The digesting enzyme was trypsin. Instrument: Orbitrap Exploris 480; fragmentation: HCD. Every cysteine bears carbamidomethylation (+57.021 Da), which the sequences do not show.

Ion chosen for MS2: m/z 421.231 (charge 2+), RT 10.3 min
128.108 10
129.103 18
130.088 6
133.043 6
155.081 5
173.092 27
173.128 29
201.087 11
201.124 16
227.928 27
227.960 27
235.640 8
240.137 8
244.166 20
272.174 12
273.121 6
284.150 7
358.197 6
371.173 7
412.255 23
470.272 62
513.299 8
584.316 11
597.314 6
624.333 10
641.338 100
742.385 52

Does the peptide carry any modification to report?
None.

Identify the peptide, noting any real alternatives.
#1 VTGNPTPR (almost certain)

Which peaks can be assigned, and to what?
641.338 = y6, 470.272 = y4, 742.385 = y7, 173.128 = a2, 201.124 = b2, 272.174 = y2, 584.316 = y5, 235.640 = y4^2, 240.137 = b3-18, 284.150 = y5-17^2, 273.121 = int(TGN)

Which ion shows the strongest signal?
m/z 641.338 is due to y6, that is, the last 6 residues (GNPTPR), charge 1+.

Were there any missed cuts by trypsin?
No, none.